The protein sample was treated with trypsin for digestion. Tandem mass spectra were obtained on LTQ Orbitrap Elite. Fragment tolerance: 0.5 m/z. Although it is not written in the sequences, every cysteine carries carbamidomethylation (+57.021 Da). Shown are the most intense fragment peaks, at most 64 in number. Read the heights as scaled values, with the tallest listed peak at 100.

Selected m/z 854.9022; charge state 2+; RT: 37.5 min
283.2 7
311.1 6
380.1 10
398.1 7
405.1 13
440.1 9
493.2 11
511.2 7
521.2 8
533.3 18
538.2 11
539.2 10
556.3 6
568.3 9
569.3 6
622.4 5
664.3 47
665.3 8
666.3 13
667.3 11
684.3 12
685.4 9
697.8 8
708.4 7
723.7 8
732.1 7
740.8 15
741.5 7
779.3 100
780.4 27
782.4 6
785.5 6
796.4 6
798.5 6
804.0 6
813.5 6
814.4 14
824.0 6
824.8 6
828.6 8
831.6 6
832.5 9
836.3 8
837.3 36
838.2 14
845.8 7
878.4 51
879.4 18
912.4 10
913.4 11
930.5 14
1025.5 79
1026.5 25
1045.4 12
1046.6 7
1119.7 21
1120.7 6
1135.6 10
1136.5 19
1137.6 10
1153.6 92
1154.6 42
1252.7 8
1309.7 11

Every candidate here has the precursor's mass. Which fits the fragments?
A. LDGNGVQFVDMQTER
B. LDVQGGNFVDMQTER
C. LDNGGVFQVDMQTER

The answer is LDGNGVQFVDMQTER, option A.

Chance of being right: 0.99
Marked peaks:
y6 779.3
y9 1153.6
y8 1025.5
y7 878.4
y5 664.3
y9 iso1 1154.6
y6 iso1 780.4
y8 iso1 1026.5
y9-NH3 1136.5
y4 533.3
y7 iso1 879.4
y13²⁺ 740.8
b9 930.5
b8-NH3 814.4
y3 405.1
b7-H2O 666.3
b7 684.3
b10 1045.4
y11 1309.7
b9-NH3 913.4
b6-H2O 538.2
y9-H2O 1135.6
b9-H2O 912.4
y9-NH3 iso1 1137.6
b5-NH3 440.1
y9-H2O²⁺ 568.3
y5 iso1 665.3
y10 1252.7
b10 iso1 1046.6
parent-H2O²⁺ 845.8
b6 556.3
b8 831.6
b8-H2O 813.5
y14²⁺ 798.5